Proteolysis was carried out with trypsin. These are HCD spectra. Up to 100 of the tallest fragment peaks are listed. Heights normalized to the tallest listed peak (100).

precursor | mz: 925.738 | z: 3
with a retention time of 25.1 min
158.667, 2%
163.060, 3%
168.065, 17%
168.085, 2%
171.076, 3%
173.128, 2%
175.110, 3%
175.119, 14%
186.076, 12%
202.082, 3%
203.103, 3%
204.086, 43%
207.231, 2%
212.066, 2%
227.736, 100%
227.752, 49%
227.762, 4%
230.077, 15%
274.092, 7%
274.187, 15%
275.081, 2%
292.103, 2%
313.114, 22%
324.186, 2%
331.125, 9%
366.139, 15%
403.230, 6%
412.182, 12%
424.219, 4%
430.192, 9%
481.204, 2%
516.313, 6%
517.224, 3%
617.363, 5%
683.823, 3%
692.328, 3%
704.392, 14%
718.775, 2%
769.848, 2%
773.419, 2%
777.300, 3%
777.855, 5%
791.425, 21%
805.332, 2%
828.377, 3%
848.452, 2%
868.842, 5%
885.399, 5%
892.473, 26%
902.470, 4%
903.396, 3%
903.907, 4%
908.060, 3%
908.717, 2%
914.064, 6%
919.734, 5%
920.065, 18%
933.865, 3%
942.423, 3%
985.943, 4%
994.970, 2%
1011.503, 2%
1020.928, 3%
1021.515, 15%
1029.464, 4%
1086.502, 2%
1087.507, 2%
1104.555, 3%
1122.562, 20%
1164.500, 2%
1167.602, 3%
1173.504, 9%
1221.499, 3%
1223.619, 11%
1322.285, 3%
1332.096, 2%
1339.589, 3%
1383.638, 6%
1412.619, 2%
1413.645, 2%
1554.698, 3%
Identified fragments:
175.119: y1+ +R
274.187: y2+ +V
403.230: y3+ +E
516.313: y4+ +L
617.363: y5+ +T
704.392: y6+ +S
791.425: y7+ +S
892.473: y8+ +T
1021.515: y9+ +E
1122.562: y10+ +T
1223.619: y11+ +T
1383.638: y12+ +C(cam)
692.328: y12++
1554.698: y14+ +GN
777.855: y14++
828.377: y15++ +T
885.399: y16++ +N
942.423: y17++ +N
985.943: y18++ +S
1029.464: y19++ +S
1173.504: y22++ +SSN
230.077: b2+ +ND
331.125: b3+ +T
430.192: b4+ +V
517.224: b5+ +S
805.332: b8+ +SNS
1221.499: b12+
773.419: y7-H2O+
1104.555: y10-H2O+
1164.500: y22-H2O++
212.066: b2-H2O+
313.114: b3-H2O+
412.182: b4-H2O+
202.082: a2+
919.734: p-H2O+++
920.065: p-NH3+++
203.103: internal-TT
275.081: internal-NC(cam)
Matches:
- NDTVSSNSSNNTGNC(cam)TTETSSTLEVR 99%
Modified residues: carbamidomethylation on C15 | Chemical formula: C105H175N35O51S | Matched intensity: 48% | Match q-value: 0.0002 | Neutral mass: 2774.192 Da